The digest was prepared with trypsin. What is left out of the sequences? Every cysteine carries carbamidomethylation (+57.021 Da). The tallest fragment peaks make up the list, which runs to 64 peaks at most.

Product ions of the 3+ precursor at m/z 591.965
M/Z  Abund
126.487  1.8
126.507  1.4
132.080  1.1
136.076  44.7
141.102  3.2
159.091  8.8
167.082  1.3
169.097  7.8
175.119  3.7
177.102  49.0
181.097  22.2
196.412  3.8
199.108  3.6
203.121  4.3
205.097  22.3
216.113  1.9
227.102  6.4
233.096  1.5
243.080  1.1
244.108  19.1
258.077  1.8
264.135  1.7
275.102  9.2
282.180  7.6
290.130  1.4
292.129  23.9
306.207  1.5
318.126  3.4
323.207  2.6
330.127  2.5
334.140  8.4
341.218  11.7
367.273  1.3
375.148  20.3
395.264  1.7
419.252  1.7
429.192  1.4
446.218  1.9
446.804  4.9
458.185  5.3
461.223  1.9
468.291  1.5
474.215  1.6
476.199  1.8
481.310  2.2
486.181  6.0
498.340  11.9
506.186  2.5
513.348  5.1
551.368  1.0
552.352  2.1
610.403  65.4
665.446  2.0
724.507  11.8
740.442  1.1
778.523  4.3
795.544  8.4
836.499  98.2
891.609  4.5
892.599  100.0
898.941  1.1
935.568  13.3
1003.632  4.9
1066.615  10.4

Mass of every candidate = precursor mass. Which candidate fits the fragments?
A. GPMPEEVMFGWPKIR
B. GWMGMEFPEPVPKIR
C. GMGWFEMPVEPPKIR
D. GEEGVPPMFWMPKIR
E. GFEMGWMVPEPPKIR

E fits best.

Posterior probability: 99%
Assigned peaks: y7 836.499, y5 610.403, a2 177.102, b2 205.097, MGW internal 375.148, GW internal 244.108, y8 935.568, y9 1066.615, immonium W 159.091, b3 334.140, PE internal 227.102, y4 513.348, y1 175.119, PE-28 internal 199.108, WM internal 318.126, PPK internal 323.207, MGWM internal 506.186, GW-28 internal 216.113, GWMV internal 474.215, y8^2 468.291, WM-28 internal 290.130
Further peaks fit a co-eluting peptide: YQPAIIPLLR/2 at m/z 592.36, with b2 292.129, y4 498.340, y6 724.507, y7 795.544, y8 892.599